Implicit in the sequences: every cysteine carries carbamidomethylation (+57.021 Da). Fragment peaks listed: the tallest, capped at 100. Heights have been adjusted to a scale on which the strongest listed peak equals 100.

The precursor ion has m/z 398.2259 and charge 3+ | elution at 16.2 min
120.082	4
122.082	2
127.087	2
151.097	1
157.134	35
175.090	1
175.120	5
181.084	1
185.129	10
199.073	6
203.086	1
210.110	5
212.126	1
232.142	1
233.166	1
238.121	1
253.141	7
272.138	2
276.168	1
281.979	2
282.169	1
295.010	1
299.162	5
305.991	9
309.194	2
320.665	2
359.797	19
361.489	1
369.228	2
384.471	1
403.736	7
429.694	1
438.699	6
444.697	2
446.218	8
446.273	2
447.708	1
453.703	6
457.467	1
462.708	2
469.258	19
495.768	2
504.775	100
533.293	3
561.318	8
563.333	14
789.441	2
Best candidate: ALAMSRPPPPR
Estimated probability: 0.99
Also possible: none
Theoretical neutral mass: 1191.6546 Da
Mass error: +1.0 ppm
Share of listed intensity explained: 68%
Bond coverage: 7 of 10
From protein: Aflatoxin B1 aldehyde reductase member 2 (AKR7A2, O43488)
Residues: 27-37
Organism: Homo sapiens
Neutral mass: 1191.656 Da
Residues the ladder does not order: S5-R6
Matched peaks:
504.775	y9 2+
157.134	a2
469.258	y8 2+
563.333	y5
185.129	b2
446.218	int AMSR
561.318	y10 2+
403.736	y7 2+
175.120	y1
495.768	y9-H2O 2+
369.228	y3
789.441	y7-NH3
282.169	y5 2+
175.090	int AM-CO
203.086	int AM

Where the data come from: Organism: Homo sapiens. The proteins had been digested by trypsin. Ion dissociation was performed by HCD.